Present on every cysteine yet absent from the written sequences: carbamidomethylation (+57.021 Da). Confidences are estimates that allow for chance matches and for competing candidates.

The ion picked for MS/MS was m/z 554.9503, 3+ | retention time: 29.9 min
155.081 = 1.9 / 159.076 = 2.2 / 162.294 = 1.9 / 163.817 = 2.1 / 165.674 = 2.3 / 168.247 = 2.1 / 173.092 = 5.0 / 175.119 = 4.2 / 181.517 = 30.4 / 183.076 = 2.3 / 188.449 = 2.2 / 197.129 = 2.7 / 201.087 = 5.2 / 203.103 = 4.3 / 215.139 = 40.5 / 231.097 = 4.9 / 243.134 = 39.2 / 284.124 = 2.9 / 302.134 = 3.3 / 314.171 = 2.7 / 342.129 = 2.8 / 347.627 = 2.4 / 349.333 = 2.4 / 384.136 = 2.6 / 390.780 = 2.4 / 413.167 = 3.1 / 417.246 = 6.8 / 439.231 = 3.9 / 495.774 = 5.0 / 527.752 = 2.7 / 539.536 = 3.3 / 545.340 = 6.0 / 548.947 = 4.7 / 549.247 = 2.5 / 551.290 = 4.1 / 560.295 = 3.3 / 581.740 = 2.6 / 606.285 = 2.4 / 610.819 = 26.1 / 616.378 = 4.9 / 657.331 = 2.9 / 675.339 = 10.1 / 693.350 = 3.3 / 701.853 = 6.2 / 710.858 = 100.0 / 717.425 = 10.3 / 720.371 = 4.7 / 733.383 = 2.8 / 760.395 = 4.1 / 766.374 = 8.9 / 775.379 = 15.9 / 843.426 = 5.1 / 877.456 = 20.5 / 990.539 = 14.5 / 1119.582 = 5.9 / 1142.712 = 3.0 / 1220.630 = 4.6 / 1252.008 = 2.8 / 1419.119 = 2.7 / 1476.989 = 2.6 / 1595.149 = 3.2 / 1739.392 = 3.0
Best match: LEAETELCTAKLER
Assignment confidence: 99%
Other contenders: n/a
Modifications: only the fixed ones | Formula: C69H119N19O26S | Monoisotopic mass: 1661.8294 Da | Error: -0.2 ppm | Share of listed intensity explained: 77% | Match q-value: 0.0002 | From protein: AAA+ ATPase domain-containing protein (CHLRE_02g107050v5, A0A2K3E2P7) | Residues: 2991-3004 | Residues whose order the peaks leave open: L12-E13
Peak labels: y12^2 = 710.858; a2 = 215.139; b2 = 243.134; y10^2 = 610.819; y7 = 877.456; y13^2 = 775.379; y8 = 990.539; y6 = 717.425; y11^2 = 675.339; y13-H2O^2 = 766.374; y3 = 417.246; y12-H2O^2 = 701.853; y4 = 545.340; y9 = 1119.582; int EA = 201.087; int TA = 173.092; y8^2 = 495.774; y5 = 616.378; int ET = 231.097; prec-H2O^3 = 548.947; y10 = 1220.630; int ET-CO = 203.103; y1 = 175.119; y9-H2O^2 = 551.290; y7^2 = 439.231; y9^2 = 560.295; int AET = 302.134; int AET-H2O = 284.124; b3 = 314.171; int EA-H2O = 183.076; int TA-H2O = 155.081

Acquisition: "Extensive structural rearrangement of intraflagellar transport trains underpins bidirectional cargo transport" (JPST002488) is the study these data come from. Sample origin: Chlamydomonas reinhardtii. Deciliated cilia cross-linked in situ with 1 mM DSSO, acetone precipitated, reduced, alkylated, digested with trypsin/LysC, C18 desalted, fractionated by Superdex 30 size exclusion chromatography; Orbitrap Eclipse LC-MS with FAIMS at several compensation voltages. Sample details: strain: CC-4422 (dhc1b-3, mt+); genotype: dhc1b-3 temperature-sensitive dynein-2 heavy chain mutant; material: cilia; treatment: 34 °C for 10 hours, in situ DSSO cross-linking; medium: Tris-acetate-phosphate (TAP); extract: DSSO cross-linked peptides, size exclusion chromatography fraction; fraction: SEC C4. The peptides result from digestion with trypsin. The mass spectrometer was Orbitrap Eclipse.